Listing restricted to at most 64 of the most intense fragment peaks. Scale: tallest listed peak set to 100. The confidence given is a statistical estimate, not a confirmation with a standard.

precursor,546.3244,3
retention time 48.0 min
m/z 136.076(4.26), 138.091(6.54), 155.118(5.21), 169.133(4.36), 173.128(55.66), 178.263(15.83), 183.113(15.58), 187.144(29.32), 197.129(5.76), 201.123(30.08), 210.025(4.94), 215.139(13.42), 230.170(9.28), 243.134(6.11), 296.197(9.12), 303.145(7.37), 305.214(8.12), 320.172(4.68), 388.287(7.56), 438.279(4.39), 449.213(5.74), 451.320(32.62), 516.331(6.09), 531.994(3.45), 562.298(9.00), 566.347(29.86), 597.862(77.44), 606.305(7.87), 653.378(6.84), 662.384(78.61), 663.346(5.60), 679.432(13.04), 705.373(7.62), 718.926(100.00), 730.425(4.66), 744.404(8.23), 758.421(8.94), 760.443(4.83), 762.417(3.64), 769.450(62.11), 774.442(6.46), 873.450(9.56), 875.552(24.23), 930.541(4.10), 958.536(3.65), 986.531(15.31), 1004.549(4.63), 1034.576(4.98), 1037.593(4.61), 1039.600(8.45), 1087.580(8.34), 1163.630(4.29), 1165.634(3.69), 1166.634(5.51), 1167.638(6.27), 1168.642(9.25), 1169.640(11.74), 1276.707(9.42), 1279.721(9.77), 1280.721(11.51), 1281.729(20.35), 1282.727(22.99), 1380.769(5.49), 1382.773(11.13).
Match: VTLEYRPVIDK[TMTpro] 0.99
Modifications: a TMTpro tag on K11
Elemental formula: C69[13C]7H126N16[15N]2O21
Calculated mass: 1635.9520 Da
Mass error: -0.4 ppm
Explained intensity: 72%
Bond coverage: 9 of 10
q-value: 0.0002
Species: Mus musculus
Measured neutral mass: 1635.951 Da
Assignments:
136.08 → Y immonium
169.13 → int. PV-CO
173.13 → a2
183.11 → b2-H2O
187.14 → int. TL-CO
197.13 → int. PV
201.12 → b2
215.14 → int. TL
243.13 → int. LE
296.20 → b3-H2O
305.21 → tag ion
320.17 → int. YR
438.28 → y5(2+)
449.21 → int. EYR
451.32 → y1
516.33 → y6(2+)
562.30 → int. LEYR
566.35 → y2
597.86 → y7(2+)
653.38 → y8-H2O(2+)
662.38 → y8(2+)
679.43 → y3
718.93 → y9(2+)
744.40 → b6-H2O
760.44 → y10-H2O(2+)
762.42 → b6
769.45 → y10(2+)
875.55 → y5
930.54 → a8
958.54 → b8
1168.64 → b10-H2O
1169.64 → b10-H2O+i

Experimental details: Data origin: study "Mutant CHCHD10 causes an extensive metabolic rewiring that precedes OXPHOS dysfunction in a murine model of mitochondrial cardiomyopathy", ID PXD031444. Sample organism: Mus musculus. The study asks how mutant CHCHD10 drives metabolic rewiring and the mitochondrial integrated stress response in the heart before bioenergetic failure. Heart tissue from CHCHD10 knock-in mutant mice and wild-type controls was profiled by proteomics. Conditions of this sample: material: heart. The enzyme used for digestion was trypsin. Instrument = Orbitrap Fusion Lumos; fragmentation = HCD.